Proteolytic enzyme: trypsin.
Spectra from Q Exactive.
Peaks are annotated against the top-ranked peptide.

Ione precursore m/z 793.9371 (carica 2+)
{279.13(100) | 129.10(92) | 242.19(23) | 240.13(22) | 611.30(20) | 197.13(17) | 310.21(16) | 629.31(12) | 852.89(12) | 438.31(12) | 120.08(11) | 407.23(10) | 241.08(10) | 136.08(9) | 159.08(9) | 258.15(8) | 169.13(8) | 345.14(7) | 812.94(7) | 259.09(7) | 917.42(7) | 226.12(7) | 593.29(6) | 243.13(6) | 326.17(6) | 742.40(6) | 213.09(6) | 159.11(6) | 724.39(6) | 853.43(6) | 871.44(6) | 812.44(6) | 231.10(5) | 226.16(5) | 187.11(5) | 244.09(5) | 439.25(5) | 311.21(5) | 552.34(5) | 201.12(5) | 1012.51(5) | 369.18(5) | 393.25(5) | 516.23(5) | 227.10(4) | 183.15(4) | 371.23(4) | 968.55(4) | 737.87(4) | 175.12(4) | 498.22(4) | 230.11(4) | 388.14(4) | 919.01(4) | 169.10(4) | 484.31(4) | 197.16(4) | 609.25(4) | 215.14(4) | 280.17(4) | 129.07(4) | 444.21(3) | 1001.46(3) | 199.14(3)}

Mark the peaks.
279.13 → y2 +PY
407.23 → y3 +K
259.09 → b2 +EE
388.14 → b3 +E
516.23 → b4 +K
629.31 → b5 +L
742.40 → b6 +I
871.44 → b7 +E
241.08 → b2-H2O
498.22 → b4-H2O
611.30 → b5-H2O
724.39 → b6-H2O
853.43 → b7-H2O
231.10 → a2
310.21 → int PVL
326.17 → int EPV
438.31 → int PVLK
484.31 → int EKLI
136.08 → imm. Y

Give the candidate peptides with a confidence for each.
EEEKLIEPVLKPY 99%